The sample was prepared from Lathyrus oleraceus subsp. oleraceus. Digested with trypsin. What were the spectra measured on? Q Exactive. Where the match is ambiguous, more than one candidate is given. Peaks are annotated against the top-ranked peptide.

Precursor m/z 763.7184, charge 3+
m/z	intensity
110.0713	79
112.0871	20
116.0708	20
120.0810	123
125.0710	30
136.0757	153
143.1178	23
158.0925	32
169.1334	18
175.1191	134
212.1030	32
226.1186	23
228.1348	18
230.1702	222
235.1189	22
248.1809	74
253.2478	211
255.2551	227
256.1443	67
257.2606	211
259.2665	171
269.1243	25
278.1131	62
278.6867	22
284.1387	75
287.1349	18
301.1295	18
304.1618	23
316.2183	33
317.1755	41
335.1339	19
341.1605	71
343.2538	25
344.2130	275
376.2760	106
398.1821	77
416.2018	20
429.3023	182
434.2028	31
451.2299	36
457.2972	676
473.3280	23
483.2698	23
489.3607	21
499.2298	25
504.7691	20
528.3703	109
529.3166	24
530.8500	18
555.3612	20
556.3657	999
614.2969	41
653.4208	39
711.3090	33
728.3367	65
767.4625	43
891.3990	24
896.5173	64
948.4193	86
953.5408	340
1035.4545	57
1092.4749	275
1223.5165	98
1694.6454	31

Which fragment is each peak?
556.3657 b3
457.2972 b2
953.5408 b7
1092.4749 y9
344.2130 b1
230.1702 tag ion
429.3023 a2
136.0757 immonium Y
175.1191 y1
120.0810 immonium F
528.3703 a3
1223.5165 y10
948.4193 y7
398.1821 internal-PWGG
284.1387 internal-PW
341.1605 internal-PWG
256.1443 internal-PW-CO
728.3367 y5
896.5173 b6
278.1131 internal-YN
1035.4545 y8
614.2969 y4
653.4208 b4
451.2299 y3
316.2183 a1
711.3090 y5-NH3
158.0925 y1-NH3
434.2028 y3-NH3
891.3990 y6
304.1618 y2
226.1186 y3^2
112.0871 immonium R-NH3
335.1339 internal-GYN
228.1348 internal-GGL
287.1349 y2-NH3
301.1295 internal-WGG

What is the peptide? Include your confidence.
1. [+229.1629]-NLVPWGGLMGSGYNYFER (confidence 0.99)

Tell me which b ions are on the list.
b1, b2, b3, b4, b6 and b7.

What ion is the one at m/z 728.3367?
The peak at m/z 728.3367 is the ion y5, which here means the last 5 residues (NYFER), charge 1+.

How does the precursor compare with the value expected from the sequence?
Error in ppm: +3.6 (calculated m/z 763.7156).